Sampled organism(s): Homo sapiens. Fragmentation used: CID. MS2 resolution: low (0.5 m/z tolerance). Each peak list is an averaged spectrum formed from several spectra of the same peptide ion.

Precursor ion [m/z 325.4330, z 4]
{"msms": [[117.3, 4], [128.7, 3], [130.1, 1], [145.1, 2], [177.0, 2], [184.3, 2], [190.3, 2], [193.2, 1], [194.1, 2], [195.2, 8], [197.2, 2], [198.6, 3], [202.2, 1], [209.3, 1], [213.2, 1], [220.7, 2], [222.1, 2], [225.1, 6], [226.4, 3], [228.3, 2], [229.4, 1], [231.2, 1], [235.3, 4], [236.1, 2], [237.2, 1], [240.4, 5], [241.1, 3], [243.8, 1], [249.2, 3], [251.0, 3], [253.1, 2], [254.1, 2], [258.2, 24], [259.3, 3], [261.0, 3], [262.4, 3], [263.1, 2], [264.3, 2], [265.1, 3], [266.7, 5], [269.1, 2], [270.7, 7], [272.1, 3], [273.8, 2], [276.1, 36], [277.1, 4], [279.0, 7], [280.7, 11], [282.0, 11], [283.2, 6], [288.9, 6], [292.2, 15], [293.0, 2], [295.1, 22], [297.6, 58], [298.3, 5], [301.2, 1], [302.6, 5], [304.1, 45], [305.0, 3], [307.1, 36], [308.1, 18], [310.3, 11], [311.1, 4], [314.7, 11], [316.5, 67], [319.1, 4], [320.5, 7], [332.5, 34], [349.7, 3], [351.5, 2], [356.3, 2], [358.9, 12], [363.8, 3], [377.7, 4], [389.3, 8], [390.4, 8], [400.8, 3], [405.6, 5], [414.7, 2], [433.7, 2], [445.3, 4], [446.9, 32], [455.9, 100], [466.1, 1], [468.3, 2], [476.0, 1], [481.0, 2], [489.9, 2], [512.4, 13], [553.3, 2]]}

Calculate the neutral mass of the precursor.
Neutral mass = 4 × (m/z − 1.00728) = 1297.703 Da.

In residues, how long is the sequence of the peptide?
Residue count: 11.

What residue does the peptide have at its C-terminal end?
Residue: lysine (K).

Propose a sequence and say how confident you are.
LFKGHPETLEK
Assignment confidence: 98%
Other contenders: nothing close

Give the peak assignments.
276.1 y2; 310.3 y5^2; 358.9 y6^2; 292.2 b5^2; 512.4 b9^2; 258.2 y2-H2O; 389.3 y3 or b3; 446.9 b8-H2O^2 or y8-H2O^2; 455.9 y8^2 or b8^2

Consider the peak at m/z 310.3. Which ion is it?
Identity of m/z 310.3: y5^2 - the last 5 residues (ETLEK), charge 2+.

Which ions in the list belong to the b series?
b5 and b9.

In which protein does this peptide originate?
Myoglobin (MB, P02144), residues 33 to 43.

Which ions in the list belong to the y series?
y2, y5 and y6.